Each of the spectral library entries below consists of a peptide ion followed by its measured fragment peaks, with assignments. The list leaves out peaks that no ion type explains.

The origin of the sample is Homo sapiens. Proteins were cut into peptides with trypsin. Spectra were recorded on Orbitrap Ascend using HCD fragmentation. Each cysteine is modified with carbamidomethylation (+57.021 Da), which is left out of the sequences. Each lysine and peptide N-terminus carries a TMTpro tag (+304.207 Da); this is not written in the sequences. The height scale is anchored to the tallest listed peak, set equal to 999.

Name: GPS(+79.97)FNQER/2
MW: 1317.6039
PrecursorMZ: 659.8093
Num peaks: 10
158.092 10 y1-NH3
175.119 48 y1
362.235 31 b1
528.309 19 b3-H3PO4
610.820 999 parent-H3PO4 2+
675.379 13 b4-H3PO4
693.331 32 y5
789.422 13 b5-H3PO4
859.404 31 y7-H3PO4
1046.510 18 b7-H3PO4
Probability: 0.99

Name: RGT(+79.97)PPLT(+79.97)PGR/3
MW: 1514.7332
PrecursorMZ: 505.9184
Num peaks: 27
158.092 28 y1-NH3
175.119 125 y1
231.161 30 b1 2+
259.672 52 b2 2+
301.190 999 b3-H3PO4 2+
311.182 14 y3-H2O
311.687 24 y6-H3PO4 2+
312.166 26 y3-NH3
329.193 438 y3
349.716 53 b4-H3PO4 2+
350.179 132 b3 2+
360.213 58 y7-H3PO4 2+
360.675 11 y6 2+
398.242 11 b5-H3PO4 2+
409.202 29 y7 2+
412.229 32 y4-H3PO4
473.258 186 parent-H3PO4 3+
501.309 13 b2-NH3
503.774 10 b6 2+
525.314 32 y5-H3PO4
545.291 100 b7-H3PO4 2+
601.374 238 b3-H3PO4
622.366 80 y6-H3PO4
719.419 451 y7-H3PO4
720.344 19 y6
799.385 10 y7-H2O
817.395 76 y7
Probability: 0.99

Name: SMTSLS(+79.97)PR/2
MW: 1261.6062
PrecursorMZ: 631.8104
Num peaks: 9
175.119 50 y1
255.145 12 y2-NH3
272.171 195 y2
305.214 10 cleaved tag
392.246 18 b1
582.821 999 parent-H3PO4 2+
624.334 23 b3
711.366 26 b4
893.471 130 b6-H3PO4
Probability: 0.99

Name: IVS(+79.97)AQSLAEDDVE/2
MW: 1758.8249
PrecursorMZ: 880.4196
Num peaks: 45
148.060 229 y1
157.133 87 internal LA-CO
173.092 327 internal AE-CO
173.128 151 internal SL-CO
185.128 75 internal LA
187.107 286 internal DV-CO
201.087 481 internal AE
201.123 118 internal SL
203.066 75 internal DD-CO
215.102 87 internal DV
227.065 129 internal ED-H2O
231.061 116 internal DD
245.076 74 internal ED
247.128 224 y2
272.160 70 internal SLA
305.214 141 cleaved tag
316.113 215 internal AED
330.129 130 internal DDV
342.093 382 internal EDD-H2O
360.103 266 internal EDD
390.303 189 a1
401.202 58 internal SLAE
418.298 841 b1
431.140 582 internal AEDD
459.172 83 y4-H2O
517.366 441 b2
586.388 307 b3-H3PO4
657.425 694 b4-H3PO4
755.399 54 b4
785.483 999 b5-H3PO4
872.514 708 b6-H3PO4
883.460 499 b5
952.481 919 b6-H2O
970.495 136 b6
985.599 668 b7-H3PO4
1056.635 504 b8-H3PO4
1065.566 561 b7-H2O
1083.574 81 b7
1154.616 185 b8
1185.678 223 b9-H3PO4
1283.656 81 b9
1300.701 105 b10-H3PO4
1398.682 54 b10
1415.733 319 b11-H3PO4
1513.702 62 b11
Probability: 0.99

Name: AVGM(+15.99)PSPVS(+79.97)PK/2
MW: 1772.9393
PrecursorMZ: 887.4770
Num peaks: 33
305.214 109 cleaved tag
348.256 70 a1
376.251 294 b1
407.262 22 y5-H3PO4 2+
447.325 106 a2
451.320 111 y1
475.320 238 b2
532.341 175 b3
548.373 723 y2
615.379 219 b4-CH4SO
617.394 176 y3-H3PO4
679.377 301 b4
697.363 17 y3-H2O
715.370 39 y3
716.463 39 y4-H3PO4
799.463 145 b6-CH4SO
813.515 406 y5-H3PO4
835.465 25 a6
838.489 999 parent-H3PO4 2+
845.449 28 b6-H2O
855.478 219 parent-CH4SO 2+
863.461 159 b6
878.471 21 parent-H2O 2+
900.545 28 y6-H3PO4
911.492 62 y5
995.584 104 b8-CH4SO
997.599 365 y7-H3PO4
1059.583 64 b8
1095.578 60 y7
1128.603 257 b9-H3PO4
1201.658 68 y9-H3PO4
1235.633 16 y9-CH4SO
1300.728 29 y10-H3PO4
Probability: 0.99